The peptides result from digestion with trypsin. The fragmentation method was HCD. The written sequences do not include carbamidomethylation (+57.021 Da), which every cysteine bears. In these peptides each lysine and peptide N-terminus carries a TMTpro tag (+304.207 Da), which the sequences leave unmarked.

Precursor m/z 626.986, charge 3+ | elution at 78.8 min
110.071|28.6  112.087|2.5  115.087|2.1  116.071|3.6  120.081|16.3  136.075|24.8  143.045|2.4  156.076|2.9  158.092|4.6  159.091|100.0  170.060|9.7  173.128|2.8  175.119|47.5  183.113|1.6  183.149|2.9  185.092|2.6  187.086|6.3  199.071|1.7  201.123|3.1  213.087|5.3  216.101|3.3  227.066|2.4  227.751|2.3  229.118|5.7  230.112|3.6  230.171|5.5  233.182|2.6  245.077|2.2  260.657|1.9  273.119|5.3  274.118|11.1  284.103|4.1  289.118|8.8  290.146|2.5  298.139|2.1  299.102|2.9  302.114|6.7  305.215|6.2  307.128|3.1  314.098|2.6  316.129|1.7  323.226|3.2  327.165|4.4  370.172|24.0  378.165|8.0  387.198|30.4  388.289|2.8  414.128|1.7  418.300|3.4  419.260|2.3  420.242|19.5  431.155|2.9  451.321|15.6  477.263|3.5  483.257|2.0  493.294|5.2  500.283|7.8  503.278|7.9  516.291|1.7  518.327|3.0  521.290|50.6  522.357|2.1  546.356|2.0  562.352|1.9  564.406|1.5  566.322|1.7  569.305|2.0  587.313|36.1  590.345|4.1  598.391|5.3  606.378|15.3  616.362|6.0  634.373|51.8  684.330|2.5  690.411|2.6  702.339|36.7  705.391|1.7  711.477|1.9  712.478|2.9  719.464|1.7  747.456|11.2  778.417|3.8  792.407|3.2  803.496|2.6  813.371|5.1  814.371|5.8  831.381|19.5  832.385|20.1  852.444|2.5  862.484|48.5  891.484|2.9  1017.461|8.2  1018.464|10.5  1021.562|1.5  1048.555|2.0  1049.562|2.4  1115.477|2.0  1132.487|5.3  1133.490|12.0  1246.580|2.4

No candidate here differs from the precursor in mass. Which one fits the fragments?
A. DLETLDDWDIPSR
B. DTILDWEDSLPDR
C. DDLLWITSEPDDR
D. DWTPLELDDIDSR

B
The counts of b and y ions that match are 4 for A, 15 for B, 3 for C and 2 for D.

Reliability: 99%
Fragment assignments: imm. W 159.091, b(3) 634.373, b(2) 521.290, b(5) 862.484, y(1) 175.119, y(6) 702.339, y(5) 587.313, y(3) 387.198, y(3)-NH3 370.172, y(7) 13C 832.385, b(1) 420.242, y(7) 831.381, a(3) 606.378, b(4) 747.456, int(DW-CO) 274.118, y(8) 13C 1018.464, y(8) 1017.461, b(2)-H2O 503.278, y(4) 500.283, int(DW) 302.114, cleaved tag 305.215, b(3)-H2O 616.362, int(LD) 229.118, y(2)-NH3 273.119, int(PD) 213.087, y(9) 1132.487, a(2) 493.294, y(7)-H2O 813.371, y(1)-NH3 158.092, int(SL) 201.123, int(DWE) 431.155, int(SL-CO) 173.128, int(PD-CO) 185.092, y(6)-H2O 684.330, imm. R-NH3 112.087, y(2) 290.146, int(ED-H2O) 227.066, b(6) 13C 1049.562, int(ED) 245.077, b(6) 1048.555, y(5)-H2O 569.305, y(4)-NH3 483.257, a(4) 719.464, int(WE) 316.129, int(SL-H2O) 183.113